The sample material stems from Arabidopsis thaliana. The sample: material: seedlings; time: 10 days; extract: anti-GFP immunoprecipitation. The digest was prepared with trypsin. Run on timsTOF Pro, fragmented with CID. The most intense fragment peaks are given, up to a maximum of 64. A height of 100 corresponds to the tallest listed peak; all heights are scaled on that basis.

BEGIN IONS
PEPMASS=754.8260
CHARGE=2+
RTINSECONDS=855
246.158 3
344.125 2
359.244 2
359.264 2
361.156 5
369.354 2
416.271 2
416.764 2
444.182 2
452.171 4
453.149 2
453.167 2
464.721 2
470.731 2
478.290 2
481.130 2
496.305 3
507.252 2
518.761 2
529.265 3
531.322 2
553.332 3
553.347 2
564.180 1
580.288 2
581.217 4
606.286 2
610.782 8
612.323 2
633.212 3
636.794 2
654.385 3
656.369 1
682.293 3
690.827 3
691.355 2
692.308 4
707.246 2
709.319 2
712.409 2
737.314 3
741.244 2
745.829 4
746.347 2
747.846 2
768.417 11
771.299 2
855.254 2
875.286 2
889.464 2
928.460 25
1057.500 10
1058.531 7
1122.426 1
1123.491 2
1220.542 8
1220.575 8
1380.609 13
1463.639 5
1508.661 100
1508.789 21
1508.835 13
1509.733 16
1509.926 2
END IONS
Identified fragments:
928.460 → y9
1380.609 → y12
768.417 → y8
1057.500 → y10
610.782 → y11++
1220.542 → y11
452.171 → b3
745.829 → parent-H2O++
581.217 → b4
553.332 → y5
246.158 → y2
654.385 → y6
682.293 → y12-NH3++
496.305 → y4
741.244 → b5
453.149 → int(C[+57.0215]YE)
359.244 → y3
464.721 → y9++
478.290 → y4-H2O
Suggested sequence: [+57.0215]-AC[+57.0215]YEC[+57.0215]GGTGHLAR
Posterior probability: 85%
Lower-ranked matches: none of these (15%)
Mods: carbamidomethylation on the N-terminus, carbamidomethylation on C2 and carbamidomethylation on C5
Share of listed intensity explained: 31%
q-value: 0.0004
Precursor neutral mass: 1507.637 Da
Order not shown by the fragments: A12-R13